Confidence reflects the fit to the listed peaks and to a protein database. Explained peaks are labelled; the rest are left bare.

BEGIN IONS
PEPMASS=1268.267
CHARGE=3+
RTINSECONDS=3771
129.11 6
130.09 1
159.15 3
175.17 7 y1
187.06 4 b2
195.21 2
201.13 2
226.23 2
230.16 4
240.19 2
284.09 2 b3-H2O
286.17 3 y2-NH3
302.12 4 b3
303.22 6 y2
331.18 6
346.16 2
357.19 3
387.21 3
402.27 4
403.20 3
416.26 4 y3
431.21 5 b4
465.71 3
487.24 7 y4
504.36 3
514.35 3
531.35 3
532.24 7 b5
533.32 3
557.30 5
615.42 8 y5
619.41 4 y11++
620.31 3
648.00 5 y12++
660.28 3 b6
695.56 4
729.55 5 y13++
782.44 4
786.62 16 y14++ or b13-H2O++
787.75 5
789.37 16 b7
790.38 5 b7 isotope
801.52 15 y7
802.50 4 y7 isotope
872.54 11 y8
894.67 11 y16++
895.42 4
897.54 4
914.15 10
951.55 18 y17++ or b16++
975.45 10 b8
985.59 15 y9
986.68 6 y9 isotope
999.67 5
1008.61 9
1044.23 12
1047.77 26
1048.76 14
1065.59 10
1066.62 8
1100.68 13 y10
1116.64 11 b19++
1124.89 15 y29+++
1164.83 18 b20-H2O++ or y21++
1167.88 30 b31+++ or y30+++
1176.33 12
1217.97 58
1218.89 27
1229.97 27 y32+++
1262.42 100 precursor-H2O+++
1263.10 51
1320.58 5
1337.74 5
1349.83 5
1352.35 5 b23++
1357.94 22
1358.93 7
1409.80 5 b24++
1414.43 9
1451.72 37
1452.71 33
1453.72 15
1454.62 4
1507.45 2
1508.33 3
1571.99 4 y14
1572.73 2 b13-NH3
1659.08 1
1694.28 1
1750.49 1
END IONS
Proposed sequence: DADETKEWIEEKN[+0.9840]QALNTDNYGHDLASVQALQR
Certainty: 30%
Could also be: DADETKEWIEEKNQALN[+0.9840]TDNYGHDLASVQALQR (25%); DADETKEWIEEKNQALNTDN[+0.9840]YGHDLASVQALQR (20%); DADETKEWIEEKNQ[+0.9840]ALNTDNYGHDLASVQALQR (15%)
Observed mass: 3801.779 Da

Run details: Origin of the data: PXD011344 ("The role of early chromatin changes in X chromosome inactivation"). The sample material stems from Mus musculus. Conditions of this sample: strain: TX1072 female embryonic stem cell line or derived clone; material: embryonic stem cell nuclear extract; extract: anti-FLAG immunoprecipitation, on-bead digest. Protease for the digest: trypsin. The fragmentation method was HCD, and the measurements were made on Orbitrap Fusion. Fragment m/z values are accurate only to about 0.5.